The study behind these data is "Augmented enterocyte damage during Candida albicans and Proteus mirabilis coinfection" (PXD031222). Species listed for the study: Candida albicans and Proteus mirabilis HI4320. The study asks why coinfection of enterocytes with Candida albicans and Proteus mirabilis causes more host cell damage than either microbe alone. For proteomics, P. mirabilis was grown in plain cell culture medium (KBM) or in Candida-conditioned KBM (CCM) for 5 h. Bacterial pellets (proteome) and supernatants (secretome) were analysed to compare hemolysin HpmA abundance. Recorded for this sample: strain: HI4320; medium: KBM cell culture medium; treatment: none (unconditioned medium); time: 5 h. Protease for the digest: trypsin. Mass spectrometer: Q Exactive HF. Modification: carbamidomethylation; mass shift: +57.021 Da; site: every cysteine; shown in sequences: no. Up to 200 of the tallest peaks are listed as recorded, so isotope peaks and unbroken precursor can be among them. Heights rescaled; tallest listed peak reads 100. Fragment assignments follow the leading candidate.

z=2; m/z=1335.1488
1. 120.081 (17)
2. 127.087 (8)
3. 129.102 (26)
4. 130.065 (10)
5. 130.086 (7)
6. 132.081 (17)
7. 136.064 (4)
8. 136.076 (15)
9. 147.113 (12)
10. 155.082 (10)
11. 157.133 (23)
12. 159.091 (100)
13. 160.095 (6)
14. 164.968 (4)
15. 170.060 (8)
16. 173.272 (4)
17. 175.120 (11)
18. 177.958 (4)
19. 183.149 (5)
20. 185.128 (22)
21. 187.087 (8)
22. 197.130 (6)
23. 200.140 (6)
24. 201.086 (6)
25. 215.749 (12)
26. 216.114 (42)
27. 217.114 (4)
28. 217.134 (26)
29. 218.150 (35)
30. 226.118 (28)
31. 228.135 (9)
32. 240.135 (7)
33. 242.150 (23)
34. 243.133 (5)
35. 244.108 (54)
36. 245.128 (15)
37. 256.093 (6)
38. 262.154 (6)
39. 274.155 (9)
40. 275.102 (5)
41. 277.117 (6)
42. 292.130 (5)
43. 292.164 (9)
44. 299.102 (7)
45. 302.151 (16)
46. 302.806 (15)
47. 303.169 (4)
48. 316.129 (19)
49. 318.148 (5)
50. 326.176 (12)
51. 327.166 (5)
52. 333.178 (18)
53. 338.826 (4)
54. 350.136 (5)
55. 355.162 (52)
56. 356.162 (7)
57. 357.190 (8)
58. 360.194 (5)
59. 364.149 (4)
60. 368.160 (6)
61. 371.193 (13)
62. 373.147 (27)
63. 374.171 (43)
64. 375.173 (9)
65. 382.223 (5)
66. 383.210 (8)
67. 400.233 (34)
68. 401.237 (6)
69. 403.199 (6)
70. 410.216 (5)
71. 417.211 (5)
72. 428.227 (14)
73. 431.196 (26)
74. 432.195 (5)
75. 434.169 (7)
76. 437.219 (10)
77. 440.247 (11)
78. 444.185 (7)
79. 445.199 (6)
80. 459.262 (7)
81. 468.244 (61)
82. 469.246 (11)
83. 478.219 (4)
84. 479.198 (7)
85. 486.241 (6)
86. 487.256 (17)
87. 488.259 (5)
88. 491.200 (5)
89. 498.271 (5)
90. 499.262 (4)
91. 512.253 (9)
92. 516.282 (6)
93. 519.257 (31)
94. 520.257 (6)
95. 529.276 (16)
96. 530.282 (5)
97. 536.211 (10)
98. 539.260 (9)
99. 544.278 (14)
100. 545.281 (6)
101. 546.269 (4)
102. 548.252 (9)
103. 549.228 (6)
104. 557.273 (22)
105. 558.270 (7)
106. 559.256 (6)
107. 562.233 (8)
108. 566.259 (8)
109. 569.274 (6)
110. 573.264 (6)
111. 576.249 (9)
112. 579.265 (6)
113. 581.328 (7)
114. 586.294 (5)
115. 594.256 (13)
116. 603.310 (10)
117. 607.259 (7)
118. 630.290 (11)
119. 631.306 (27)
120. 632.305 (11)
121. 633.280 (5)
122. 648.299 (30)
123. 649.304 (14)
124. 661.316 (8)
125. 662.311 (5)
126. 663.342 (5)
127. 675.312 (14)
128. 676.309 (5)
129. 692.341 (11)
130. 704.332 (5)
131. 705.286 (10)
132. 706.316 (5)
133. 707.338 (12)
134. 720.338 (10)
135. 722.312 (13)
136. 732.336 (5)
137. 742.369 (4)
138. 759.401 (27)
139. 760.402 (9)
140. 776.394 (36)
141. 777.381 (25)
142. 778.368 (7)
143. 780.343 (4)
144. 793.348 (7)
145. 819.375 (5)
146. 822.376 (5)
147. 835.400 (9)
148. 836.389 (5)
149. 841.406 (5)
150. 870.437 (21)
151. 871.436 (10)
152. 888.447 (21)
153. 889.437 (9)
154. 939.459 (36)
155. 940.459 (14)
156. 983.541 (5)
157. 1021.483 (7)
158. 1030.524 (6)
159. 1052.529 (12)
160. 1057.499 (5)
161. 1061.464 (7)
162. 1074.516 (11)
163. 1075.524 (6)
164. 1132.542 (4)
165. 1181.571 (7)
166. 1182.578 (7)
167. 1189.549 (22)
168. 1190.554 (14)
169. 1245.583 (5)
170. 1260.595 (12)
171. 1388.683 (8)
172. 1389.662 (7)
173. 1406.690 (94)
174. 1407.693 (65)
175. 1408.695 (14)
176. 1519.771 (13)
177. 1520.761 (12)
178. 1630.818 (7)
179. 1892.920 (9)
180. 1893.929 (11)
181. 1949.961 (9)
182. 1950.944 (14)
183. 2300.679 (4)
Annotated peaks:
y1 147.113
y2 218.150
y3 333.178
y4 519.257
y5 648.299
y6 776.394
y7 939.459
y8 1052.529
y9 1181.571
y11 1406.690
y12 1519.771
y15 1892.920
y16 1949.961
b2 185.128
b3 242.150
b4 428.227
b5 557.273
b6 720.338
b9 1021.483
b16 1893.929
y1-H2O 129.102
y1-NH3 130.086
y2-H2O 200.140
y5-H2O 630.290
y11-H2O 1388.683
y11-NH3 1389.662
y13-H2O 1630.818
y14-H2O^2 889.437
b4-H2O 410.216
b5-H2O 539.260
b11-H2O 1245.583
a2 157.133
a4 400.233
a5 529.276
a6 692.341
int. GPF 302.151
int. EYG 350.136
int. PQE 355.162
int. PFE-H2O 356.162
int. LGW 357.190
int. QEI 371.193
int. PFE 374.171
int. GPFE 431.196
int. EIPQ 468.244
int. PFEI 487.256
int. GWEY 536.211
int. PQEIY 631.306
int. PQEIYK 759.401
immonium F 120.081
immonium Y 136.076
immonium W 159.091
immonium W+i 160.095
int. PFE+i 375.173
a4+i 401.237
int. GPFE+i 432.195
int. EIPQ+i 469.246
int. PFEI+i 488.259
y4+i 520.257
a5+i 530.282
int. PQEIY+i 632.305
y5+i 649.304
int. PQEIYK+i 760.402
y7+i 940.459
y9+i 1182.578
y11+i 1407.693
y11+2i 1408.695
y12+i 1520.761
Candidate: ALGWEYGPFEIPQEIYKEWDAK
Match probability: 0.99
Other candidates: none
Modified residues: none
Elemental formula: C128H177N27O36
Calculated mass: 2668.2850 Da
Precursor error: -0.7 ppm
From protein: Transketolase (tktA, B4EUH6)
Species: Proteus mirabilis
Measured neutral mass: 2668.283 Da
Order not shown by the fragments: A1-L2, P8-F9, P12-Q13